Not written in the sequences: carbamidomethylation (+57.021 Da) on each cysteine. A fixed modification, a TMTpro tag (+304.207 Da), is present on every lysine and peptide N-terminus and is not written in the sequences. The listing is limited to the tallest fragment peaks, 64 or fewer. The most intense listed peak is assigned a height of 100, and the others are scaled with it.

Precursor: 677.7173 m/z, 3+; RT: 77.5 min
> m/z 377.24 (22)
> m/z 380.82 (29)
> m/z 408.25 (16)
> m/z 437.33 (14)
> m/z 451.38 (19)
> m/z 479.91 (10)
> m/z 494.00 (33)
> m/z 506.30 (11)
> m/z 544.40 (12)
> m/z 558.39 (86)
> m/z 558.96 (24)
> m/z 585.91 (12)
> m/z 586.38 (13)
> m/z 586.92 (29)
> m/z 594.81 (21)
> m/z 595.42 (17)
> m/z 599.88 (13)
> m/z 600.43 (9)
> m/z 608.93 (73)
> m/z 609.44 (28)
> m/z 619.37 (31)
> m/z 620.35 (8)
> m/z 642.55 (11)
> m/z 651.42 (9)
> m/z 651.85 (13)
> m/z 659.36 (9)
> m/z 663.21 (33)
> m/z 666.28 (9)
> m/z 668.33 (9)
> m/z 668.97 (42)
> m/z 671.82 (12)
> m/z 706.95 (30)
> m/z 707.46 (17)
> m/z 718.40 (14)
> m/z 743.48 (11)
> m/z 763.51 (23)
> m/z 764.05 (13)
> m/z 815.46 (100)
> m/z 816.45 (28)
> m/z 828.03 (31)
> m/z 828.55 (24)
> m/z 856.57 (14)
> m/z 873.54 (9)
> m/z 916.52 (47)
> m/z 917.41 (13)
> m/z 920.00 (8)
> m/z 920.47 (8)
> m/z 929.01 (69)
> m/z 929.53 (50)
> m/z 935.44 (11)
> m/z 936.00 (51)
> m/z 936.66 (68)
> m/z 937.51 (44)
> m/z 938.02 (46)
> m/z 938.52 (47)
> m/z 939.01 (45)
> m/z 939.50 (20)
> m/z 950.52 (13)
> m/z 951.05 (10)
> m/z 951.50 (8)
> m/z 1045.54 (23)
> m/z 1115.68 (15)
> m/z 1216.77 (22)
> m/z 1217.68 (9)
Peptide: RVAELLETPVIESDR
Posterior probability: 0.99
Modified residues: only the fixed ones; Chemical formula: C82[13C]7H152N22[15N]2O29; Calculated monoisotopic mass: 2030.1333 Da; Precursor error: -1.6 ppm; Share of listed intensity explained: 49%; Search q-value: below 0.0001; Protein: Phosphoenolpyruvate carboxylase (ppc, A0A291Q9V6); Residues: 158-172; Taxon: Streptomyces formicae; Observed mass: 2030.130 Da; Stretches of unproven order: R1-E4, S13-D14
Assignments:
m/z 377.24: y3+
m/z 506.30: y4+
m/z 619.37: y5+
m/z 718.40: y6+
m/z 815.46: y7+
m/z 408.25: y7++
m/z 916.52: y8+
m/z 1045.54: y9+
m/z 380.82: b4++
m/z 873.54: b5+
m/z 437.33: b5++
m/z 494.00: b6++
m/z 1115.68: b7+
m/z 558.39: b7++
m/z 1216.77: b8+
m/z 608.93: b8++
m/z 706.95: b10++
m/z 763.51: b11++
m/z 828.03: b12++
m/z 929.01: b14++
m/z 743.48: b4-NH3+
m/z 856.57: b5-NH3+
m/z 671.82: prec-H2O+++
m/z 620.35: y5+ isotope
m/z 816.45: y7+ isotope
m/z 917.41: y8+ isotope
m/z 1217.68: b8+ isotope

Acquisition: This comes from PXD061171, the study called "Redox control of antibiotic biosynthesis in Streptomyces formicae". The sample comes from Streptomyces formicae. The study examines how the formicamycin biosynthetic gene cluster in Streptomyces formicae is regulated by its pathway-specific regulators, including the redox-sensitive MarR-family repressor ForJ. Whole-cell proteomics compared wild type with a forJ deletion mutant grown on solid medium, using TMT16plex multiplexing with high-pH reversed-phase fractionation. Sample conditions: material: whole-cell biomass; medium: SFM agar; time: 5 days growth. The peptides result from digestion with trypsin. The instrument was Orbitrap Eclipse, and the fragmentation method was CID. Fragment tolerance: 0.5 m/z.